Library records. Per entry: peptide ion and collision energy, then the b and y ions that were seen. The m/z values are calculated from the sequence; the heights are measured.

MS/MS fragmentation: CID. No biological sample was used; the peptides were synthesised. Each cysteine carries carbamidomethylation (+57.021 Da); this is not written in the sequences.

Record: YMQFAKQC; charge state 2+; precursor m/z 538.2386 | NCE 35
179.048;13 y1
253.623;3 y4++
295.111;36 b2
307.107;13 y2
391.187;32 y6++
423.170;42 b3
435.202;40 y3
449.218;3 b7++
456.707;13 y7++
506.239;53 y4
570.238;17 b4
641.275;23 b5
653.308;100 y5
769.370;9 b6
781.366;83 y6
897.429;29 b7
912.407;4 y7

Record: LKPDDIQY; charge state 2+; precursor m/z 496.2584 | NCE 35
182.081;35 y1
242.186;41 b2
310.140;9 y2
341.692;1 b6++
405.721;25 b7++
423.224;4 y3
439.716;3 y7++
454.266;4 b4
538.251;2 y4
569.293;10 b5
682.377;23 b6
750.330;100 y6
810.436;72 b7
878.425;2 y7

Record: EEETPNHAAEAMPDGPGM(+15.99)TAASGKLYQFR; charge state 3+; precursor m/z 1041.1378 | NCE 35
450.246;3 y3
489.183;1 b4
535.293;1 y9++
570.812;2 y10++
613.309;8 y4
621.336;2 y11++
694.853;1 y12++
723.364;2 y13++
726.393;9 y5
771.890;7 y14++
800.401;100 y15++
837.337;5 b7
838.846;2 b16++
854.488;4 y6
857.914;9 y16++
867.357;3 b17++
906.441;63 y17++
908.374;6 b8
911.510;16 y7
940.875;4 b18++
971.961;10 y18++
979.412;5 b9
991.399;2 b19++
998.542;20 y8
1007.480;8 y19++
1026.917;3 b20++
1062.436;2 b21++
1069.579;13 y9
1072.001;4 y20++
1105.952;1 b22++
1107.520;13 y21++
1108.454;11 b10
1134.463;2 b23++
1140.616;8 y10
1143.038;14 y22++
1179.491;8 b11
1211.568;5 y23++
1241.664;7 y11
1255.052;3 b25++
1268.589;2 y24++
1310.532;26 b12
1317.115;17 y25++
1336.584;2 b26++
1367.639;3 y26++
1388.699;1 y12
1400.613;2 b27++
1445.721;1 y13
1474.147;1 b28++
1522.611;22 b14
1579.633;3 b15
1599.795;2 y15
1811.875;2 y17

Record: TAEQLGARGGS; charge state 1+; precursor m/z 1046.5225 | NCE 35
376.194;2 y4
430.193;3 b4
447.231;3 y5
504.252;7 y6
543.277;8 b5
600.299;7 b6
617.337;8 y7
671.336;6 b7
745.395;100 y8
827.437;67 b8
874.438;7 y9
884.458;10 b9
941.480;30 b10
945.475;8 y10

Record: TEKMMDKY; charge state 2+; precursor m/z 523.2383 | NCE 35
182.081;9 y1
231.098;8 b2
310.176;12 y2
311.140;2 b5++
359.193;3 b3
368.654;7 b6++
408.193;13 y6++
425.203;5 y3
432.701;100 b7++
472.714;4 y7++
490.233;8 b4
556.244;6 y4
621.273;7 b5
687.284;17 y5
736.300;23 b6
815.379;19 y6
864.395;18 b7

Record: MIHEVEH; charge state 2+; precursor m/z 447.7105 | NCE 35
156.077;11 y1
245.132;7 b2
285.119;2 y2
325.648;100 y5++
382.191;25 b3
384.188;6 y3
511.233;4 b4
513.230;15 y4
610.302;3 b5
650.289;43 y5
739.344;13 b6
763.373;3 y6

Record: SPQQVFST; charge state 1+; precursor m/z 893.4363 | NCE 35
313.151;3 b3
354.166;8 y3
441.209;20 b4
453.234;4 y4
540.278;84 b5
581.293;9 y5
687.346;100 b6
709.352;11 y6
774.378;85 b7
806.404;3 y7

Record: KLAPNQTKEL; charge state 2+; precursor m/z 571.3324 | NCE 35
242.186;6 b2
261.145;4 y2
313.223;19 b3
326.692;1 b6++
366.698;1 y6++
389.239;5 y3
410.276;1 b4
415.224;6 y7++
441.264;13 b8++
450.743;6 y8++
490.287;14 y4
505.785;100 b9++
507.285;10 y9++
524.319;10 b5
618.346;3 y5
652.378;9 b6
732.389;2 y6
753.425;19 b7
829.441;55 y7
881.520;39 b8
900.479;34 y8
1010.563;2 b9
1013.563;20 y9